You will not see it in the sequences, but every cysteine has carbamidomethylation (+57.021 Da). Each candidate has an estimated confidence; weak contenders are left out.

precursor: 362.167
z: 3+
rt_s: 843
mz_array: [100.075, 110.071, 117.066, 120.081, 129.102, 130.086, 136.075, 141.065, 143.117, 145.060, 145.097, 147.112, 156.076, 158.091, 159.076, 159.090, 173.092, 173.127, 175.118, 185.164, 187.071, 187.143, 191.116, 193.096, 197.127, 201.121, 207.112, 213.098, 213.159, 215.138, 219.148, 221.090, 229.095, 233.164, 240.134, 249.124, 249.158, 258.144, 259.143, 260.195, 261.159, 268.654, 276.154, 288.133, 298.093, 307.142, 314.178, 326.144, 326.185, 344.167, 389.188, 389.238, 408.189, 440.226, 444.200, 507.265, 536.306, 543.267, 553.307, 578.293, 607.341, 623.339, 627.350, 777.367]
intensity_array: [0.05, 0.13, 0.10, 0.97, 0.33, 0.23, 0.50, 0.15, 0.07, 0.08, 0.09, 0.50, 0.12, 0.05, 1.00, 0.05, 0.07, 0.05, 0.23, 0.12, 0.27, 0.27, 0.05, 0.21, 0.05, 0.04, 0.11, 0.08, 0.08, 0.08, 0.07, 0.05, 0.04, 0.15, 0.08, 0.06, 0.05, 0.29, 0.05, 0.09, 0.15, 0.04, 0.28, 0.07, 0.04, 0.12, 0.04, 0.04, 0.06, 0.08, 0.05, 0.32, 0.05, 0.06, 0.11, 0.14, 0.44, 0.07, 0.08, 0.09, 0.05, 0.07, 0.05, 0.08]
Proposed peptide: SGYSFVHCK (prob. 99%)
Elemental formula: C48H69N13O14S
Calculated mass: 1083.4808 Da
Intensity explained: 34%
Bonds covered: 6 of 8
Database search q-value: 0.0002
Measured neutral mass: 1083.479 Da
Assignments:
120.08,imm F
147.11,y1
136.08,imm Y
129.10,y1-18
130.09,y1-17
110.07,imm H
307.14,y2
444.20,y3
117.07,a2
145.06,b2
777.37,y6
543.27,y4
389.19,y6^2

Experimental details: The biological source of the sample is Arabidopsis thaliana. The sample: material: anthers; time: flower stage 12-15; genotype: wild type; extract: anti-FLAG immunoprecipitation. Cleavage enzyme: trypsin. Instrument: LTQ (fragmentation by HCD).